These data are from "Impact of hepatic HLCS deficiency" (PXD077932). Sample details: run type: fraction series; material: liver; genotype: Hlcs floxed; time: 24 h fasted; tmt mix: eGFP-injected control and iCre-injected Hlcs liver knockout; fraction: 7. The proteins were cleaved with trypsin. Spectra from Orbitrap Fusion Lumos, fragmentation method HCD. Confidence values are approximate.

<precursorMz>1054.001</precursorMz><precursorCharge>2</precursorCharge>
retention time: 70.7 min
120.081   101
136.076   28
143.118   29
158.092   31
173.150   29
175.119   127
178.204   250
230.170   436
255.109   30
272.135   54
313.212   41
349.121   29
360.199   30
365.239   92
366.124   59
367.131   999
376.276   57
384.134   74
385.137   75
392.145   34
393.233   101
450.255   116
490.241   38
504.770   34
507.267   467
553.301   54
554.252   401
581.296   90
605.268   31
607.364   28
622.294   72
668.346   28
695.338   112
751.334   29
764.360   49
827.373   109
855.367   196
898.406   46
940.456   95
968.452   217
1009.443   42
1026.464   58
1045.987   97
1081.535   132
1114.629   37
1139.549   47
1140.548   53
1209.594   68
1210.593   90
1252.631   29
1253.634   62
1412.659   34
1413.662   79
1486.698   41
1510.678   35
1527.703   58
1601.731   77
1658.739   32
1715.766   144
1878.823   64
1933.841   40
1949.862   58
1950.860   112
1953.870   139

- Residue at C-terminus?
  Arginine, written R.

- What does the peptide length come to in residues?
  Number of residues: 15.

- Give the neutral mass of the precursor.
  Take the m/z, subtract 1.00728, multiply what remains by 2, and you get 2105.987 Da.

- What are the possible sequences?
  [+229.1629]-YGMNC[+57.0215]LIQFEDFANR
Match probability: 0.99

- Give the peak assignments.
  F immonium = 120.081, Y immonium = 136.076, y1-NH3 = 158.092, y1 = 175.119, intact tag = 230.170, y2-NH3 = 272.135, y3 = 360.199, a1 = 365.239, FED internal = 392.145, b1 = 393.233, b2 = 450.255, y4-NH3 = 490.241, y4 = 507.267, a3 = 553.301, b3 = 581.296, y5-NH3 = 605.268, y5 = 622.294, b4 = 695.338, y6 = 751.334, a5 = 827.373, b5 = 855.367, y7 = 898.406, a6 = 940.456, b6 = 968.452, y8-NH3 = 1009.443, y8 = 1026.464, b7 = 1081.535, y9 = 1139.549, y9 M+1 = 1140.548, b8 = 1209.594, b8 M+1 = 1210.593, y10 = 1252.631, y11 = 1412.659